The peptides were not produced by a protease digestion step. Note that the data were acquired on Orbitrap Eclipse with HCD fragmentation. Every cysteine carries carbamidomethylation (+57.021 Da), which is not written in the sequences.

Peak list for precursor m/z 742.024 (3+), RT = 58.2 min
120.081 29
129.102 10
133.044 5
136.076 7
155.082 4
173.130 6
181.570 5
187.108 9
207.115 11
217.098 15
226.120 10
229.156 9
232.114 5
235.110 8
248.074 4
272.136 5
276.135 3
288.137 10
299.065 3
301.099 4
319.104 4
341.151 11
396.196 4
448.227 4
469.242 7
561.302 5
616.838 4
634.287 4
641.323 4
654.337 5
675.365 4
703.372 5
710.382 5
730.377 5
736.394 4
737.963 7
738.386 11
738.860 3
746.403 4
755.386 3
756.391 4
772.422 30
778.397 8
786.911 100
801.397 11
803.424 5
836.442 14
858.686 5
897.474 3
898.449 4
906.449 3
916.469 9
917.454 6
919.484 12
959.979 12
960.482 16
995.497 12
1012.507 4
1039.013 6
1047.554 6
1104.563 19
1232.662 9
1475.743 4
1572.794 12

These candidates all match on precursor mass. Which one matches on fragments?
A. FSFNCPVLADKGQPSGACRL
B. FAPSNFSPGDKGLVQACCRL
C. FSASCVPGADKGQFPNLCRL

Candidate C. Match counts for b and y ions: 5 for A, 2 for B and 17 for C.

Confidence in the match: 99%
Marked peaks: y5+ at 675.365, y6+ +P at 772.422, y7+ +F at 919.484, y8+ +Q at 1047.554, y9+ +G at 1104.563, y10+ +K at 1232.662, y10++ at 616.838, y13+ +GAD at 1475.743, y13++ at 738.386, y14+ +P at 1572.794, y14++ at 786.911, y15++ +V at 836.442, y16++ +C at 916.469, y17++ +S at 959.979, y18++ +A at 995.497, y19++ +S at 1039.013, b2+ +FS at 235.110, y6-NH3+ at 755.386, y14-NH3++ at 778.397, b2-H2O+ at 217.098, b3-H2O+ at 288.137, a2+ at 207.115, internal PG at 155.082, internal PGA at 226.120, internal SC at 248.074, internal QF at 276.135, internal PGAD at 341.151, internal PGADK at 469.242, internal PNLCR at 641.323, imm F at 120.081, imm C(cam) at 133.044, y17++ isotope at 960.482